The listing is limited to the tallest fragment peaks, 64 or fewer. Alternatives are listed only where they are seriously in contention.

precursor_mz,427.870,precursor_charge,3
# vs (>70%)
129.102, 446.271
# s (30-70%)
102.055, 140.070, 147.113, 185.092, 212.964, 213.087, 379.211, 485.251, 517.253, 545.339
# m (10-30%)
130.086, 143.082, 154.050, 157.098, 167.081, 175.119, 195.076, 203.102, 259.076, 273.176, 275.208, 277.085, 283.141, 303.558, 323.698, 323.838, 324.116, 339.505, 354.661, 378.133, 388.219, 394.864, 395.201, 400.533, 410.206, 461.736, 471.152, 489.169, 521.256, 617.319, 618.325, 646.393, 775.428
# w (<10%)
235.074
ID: ETEM(+15.99)ETVGNKK
Confidence: 99%
PTMs: oxidation on M4; Bonds covered: 7 of 10; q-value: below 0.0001; Stretches of unproven order: E1-E3, G8-N9
Fragment matches: a1 102.055; y1-H2O 129.102; y1-NH3 130.086; y1 147.113; internal-VG 157.098; a2 203.102; b2-H2O 213.087; internal-EM(+15.99)-H2O 259.076; y5(2+) 273.176; y2 275.208; internal-EM(+15.99) 277.085; y6(2+) 323.698; internal-TEM(+15.99) 378.133; y7-H2O(2+) 379.211; y7(2+) 388.219; y4 446.271; y8(2+) 461.736; b4-H2O 489.169; y9-H2O(2+) 517.253; y5 545.339; y6 646.393; y7 775.428

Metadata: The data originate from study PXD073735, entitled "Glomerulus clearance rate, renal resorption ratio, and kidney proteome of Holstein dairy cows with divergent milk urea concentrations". Sample source (organism): Bos taurus. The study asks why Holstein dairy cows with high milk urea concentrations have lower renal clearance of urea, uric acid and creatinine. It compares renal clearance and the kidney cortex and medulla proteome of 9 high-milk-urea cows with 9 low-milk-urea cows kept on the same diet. Conditions of this sample: strain: German Holstein; material: kidney cortex and medulla; medium: total mixed ration, 15% crude protein. Peptides were produced with trypsin as the protease. Instrument = Q Exactive HF.